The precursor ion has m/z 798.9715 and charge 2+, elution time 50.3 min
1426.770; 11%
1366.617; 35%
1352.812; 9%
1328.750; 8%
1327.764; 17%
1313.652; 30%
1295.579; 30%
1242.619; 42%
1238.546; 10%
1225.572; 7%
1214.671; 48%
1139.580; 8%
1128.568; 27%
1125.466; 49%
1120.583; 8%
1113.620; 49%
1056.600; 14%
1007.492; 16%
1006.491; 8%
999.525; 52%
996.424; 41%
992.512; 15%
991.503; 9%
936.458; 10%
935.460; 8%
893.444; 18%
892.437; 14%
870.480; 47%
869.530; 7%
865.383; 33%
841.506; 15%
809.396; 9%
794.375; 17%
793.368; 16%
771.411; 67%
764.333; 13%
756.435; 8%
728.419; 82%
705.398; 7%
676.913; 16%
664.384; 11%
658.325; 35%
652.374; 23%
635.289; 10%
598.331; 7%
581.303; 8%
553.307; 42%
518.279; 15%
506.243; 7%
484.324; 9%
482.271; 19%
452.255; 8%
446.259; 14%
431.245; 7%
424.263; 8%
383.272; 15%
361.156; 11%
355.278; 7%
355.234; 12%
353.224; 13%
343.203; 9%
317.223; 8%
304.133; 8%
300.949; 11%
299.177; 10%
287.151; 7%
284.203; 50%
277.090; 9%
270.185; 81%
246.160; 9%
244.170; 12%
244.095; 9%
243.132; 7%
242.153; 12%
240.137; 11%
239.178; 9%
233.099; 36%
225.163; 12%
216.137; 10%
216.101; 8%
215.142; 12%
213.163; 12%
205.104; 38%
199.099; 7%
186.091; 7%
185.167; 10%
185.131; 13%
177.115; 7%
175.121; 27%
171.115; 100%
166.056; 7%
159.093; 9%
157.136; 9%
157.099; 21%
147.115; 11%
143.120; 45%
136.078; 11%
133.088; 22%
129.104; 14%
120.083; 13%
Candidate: AVVLTGSQIPLSFHK
Confidence: 99%
Runners-up: nothing close
PTMs: none
Chemical formula: C74H121N19O20
Theoretical neutral mass: 1595.9035 Da
Error: +15.6 ppm
Backbone bonds with an ion: 10 of 14
Source protein: asparaginase (ansA, A0A1D2KG74)
Protein positions: 109-123
Residues the ladder does not order: A1-V2, S7-Q8, P10-L11, F13-H14
Peak labels: 171.115 [b2] | 728.419 [y6] | 270.185 [b3] | 1113.620 [y10] | 1214.671 [y11] | 143.120 [a2] | 1327.764 [y12] | 383.272 [b4] | 841.506 [y7] | 518.279 [y4] | 129.104 [y1-H2O] | 1056.600 [y9] | 120.083 [immonium F] | 147.115 [y1] | 664.384 [y12(2+)] | 484.324 [b5] | 756.435 [b8] | 431.245 [y3] | 869.530 [b9] | 355.278 [a4] | 705.398 [y13-NH3(2+)]
Another precursor seems to contribute: TMAGLEMTEEMAER (2+, m/z 799.86): 175.121 [y1] | 233.099 [b2] | 361.156 [b4] | 506.243 [y4] | 635.289 [y5] | 764.333 [y6] | 865.383 [y7] | 996.424 [y8] | 1125.466 [y9] | 1295.579 [y11] | 1366.617 [y12]

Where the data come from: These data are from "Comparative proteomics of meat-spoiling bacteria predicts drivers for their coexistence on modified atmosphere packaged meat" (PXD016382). Recorded for this sample: material: bacterial cells; medium: meat simulation medium; time: exponential growth phase. For digestion, trypsin was used. Instrument used: Q Exactive HF-X. Fragmentation used: HCD.